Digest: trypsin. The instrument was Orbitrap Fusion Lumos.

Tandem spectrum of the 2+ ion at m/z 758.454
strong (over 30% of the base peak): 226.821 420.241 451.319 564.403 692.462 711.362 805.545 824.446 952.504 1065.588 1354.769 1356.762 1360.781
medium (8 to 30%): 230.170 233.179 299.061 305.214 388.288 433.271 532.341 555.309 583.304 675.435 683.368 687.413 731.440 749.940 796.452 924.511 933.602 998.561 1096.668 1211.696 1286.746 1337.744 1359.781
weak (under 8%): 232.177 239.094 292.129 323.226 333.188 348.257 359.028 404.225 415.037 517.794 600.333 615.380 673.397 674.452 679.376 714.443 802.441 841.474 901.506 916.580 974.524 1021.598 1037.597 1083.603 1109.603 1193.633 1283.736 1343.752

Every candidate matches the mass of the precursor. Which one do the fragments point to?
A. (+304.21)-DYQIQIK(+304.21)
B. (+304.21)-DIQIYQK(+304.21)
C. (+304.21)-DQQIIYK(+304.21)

A, namely (+304.21)-DYQIQIK(+304.21). b and y ions matched in the spectrum: 12 for A, 4 for B and 4 for C.

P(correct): 0.99
Ion assignments:
internal YQ 292.129
whole tag 305.214
b1 420.241
y1 451.319
a2 555.309
y2 564.403
b2 583.304
y3-H2O 674.452
y3-NH3 675.435
a3 683.368
y3 692.462
b3 711.362
parent-NH3^2+ 749.940
a4 796.452
y4 805.545
b4 824.446
y5-NH3 916.580
a5 924.511
y5 933.602
b5 952.504
a6 1037.597
b6 1065.588
y6 1096.668